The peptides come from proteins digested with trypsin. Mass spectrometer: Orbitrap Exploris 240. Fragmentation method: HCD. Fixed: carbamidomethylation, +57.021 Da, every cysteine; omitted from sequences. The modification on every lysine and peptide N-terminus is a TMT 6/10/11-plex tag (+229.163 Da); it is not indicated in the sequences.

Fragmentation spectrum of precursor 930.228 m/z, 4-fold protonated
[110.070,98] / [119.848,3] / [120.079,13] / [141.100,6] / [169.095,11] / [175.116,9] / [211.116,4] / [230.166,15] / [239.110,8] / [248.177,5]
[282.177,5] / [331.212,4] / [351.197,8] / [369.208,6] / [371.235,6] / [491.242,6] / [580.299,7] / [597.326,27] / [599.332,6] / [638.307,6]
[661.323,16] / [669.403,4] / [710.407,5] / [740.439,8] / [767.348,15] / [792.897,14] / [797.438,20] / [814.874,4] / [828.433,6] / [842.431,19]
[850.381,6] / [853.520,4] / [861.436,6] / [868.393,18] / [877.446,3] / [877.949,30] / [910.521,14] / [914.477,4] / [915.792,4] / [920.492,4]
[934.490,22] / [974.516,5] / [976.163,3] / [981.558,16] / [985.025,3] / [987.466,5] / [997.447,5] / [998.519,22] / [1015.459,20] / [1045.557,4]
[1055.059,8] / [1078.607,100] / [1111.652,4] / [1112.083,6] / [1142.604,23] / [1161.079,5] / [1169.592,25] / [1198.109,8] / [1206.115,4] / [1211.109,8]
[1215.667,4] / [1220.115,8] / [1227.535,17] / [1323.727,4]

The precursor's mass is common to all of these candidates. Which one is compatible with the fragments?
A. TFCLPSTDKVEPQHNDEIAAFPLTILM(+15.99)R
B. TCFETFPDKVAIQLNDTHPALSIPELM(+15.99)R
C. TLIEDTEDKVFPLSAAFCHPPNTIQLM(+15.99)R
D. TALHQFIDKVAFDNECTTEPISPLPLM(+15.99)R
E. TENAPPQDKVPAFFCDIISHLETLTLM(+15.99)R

Which one? B, TCFETFPDKVAIQLNDTHPALSIPELM(+15.99)R. Matching b and y ions: 3 for A, 22 for B, 2 for C, 2 for D and 2 for E.

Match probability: 99%
Marked peaks:
1078.607 y10-CH4SO
110.070 H immonium
877.949 b11(2+)
597.326 y5-CH4SO
1169.592 b16(2+)
1142.604 y10
934.490 b12(2+)
998.519 b13(2+)
797.438 y7-CH4SO
1015.459 b6
842.431 b10(2+)
868.393 b5
1227.535 b8
661.323 y5
981.558 y9-CH4SO
230.166 intact tag
767.348 b4
792.897 b9(2+)
910.521 y8-CH4SO
120.079 F immonium
169.095 int. PA
175.116 y1
1220.115 b17(2+)
239.110 int. TH
1211.109 b17-H2O(2+)
740.439 int. PDKVA
1055.059 b14(2+)
369.208 int. PALS
861.436 y7
850.381 b5-H2O
491.242 b2
371.235 y3-CH4SO
141.100 int. PA-CO
1112.083 b15(2+)
638.307 b3
282.177 int. PAL
710.407 y6-CH4SO
987.466 a6
997.447 b6-H2O
1161.079 b16-NH3(2+)
974.516 y8
211.116 int. TH-CO
1045.557 y9
1215.667 y11-CH4SO
853.520 int. PDKVAI
331.212 b1
669.403 int. PDKV